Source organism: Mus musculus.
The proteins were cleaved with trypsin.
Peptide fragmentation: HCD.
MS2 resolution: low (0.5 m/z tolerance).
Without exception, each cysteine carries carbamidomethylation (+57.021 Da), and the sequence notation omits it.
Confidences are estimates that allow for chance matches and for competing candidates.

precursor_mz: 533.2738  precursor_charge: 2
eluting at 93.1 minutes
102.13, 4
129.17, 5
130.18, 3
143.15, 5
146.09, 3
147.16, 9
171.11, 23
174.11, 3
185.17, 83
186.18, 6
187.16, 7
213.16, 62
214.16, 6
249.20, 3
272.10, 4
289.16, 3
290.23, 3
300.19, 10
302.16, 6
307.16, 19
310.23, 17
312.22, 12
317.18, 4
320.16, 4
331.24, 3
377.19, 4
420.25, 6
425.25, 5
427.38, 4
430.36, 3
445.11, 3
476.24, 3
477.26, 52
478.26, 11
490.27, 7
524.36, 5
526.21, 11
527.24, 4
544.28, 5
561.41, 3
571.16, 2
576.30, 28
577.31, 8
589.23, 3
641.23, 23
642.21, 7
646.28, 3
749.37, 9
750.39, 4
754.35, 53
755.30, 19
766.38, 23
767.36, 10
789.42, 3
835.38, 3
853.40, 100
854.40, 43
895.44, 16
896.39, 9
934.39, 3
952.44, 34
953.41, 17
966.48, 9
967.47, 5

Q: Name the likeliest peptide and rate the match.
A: LGEW[+3.9949]VGLCK
Certainty: probable

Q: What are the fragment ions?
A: 129.17: y1-H2O, 143.15: a2, 147.16: y1, 171.11: b2, 272.10: a3, 289.16: y2-H2O, 300.19: b3, 307.16: y2, 420.25: y3, 477.26: y4, 478.26: y4 13C, 490.27: b4, 524.36: parent-H2O++, 576.30: y5, 577.31: y5 13C, 589.23: b5, 646.28: b6, 749.37: y6-NH3, 750.39: y6-NH3 13C, 766.38: y6, 767.36: y6 13C, 895.44: y7, 896.39: y7 13C, 934.39: y8-H2O, 952.44: y8, 953.41: y8 13C

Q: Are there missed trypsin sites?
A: Zero missed sites.

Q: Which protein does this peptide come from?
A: Small ribosomal subunit protein eS12 (Rps12, P63323), residues 85 to 93.

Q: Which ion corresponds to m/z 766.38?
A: At m/z 766.38 the ion is y6, which denotes the last 6 residues (WVGLCK), charge 1+.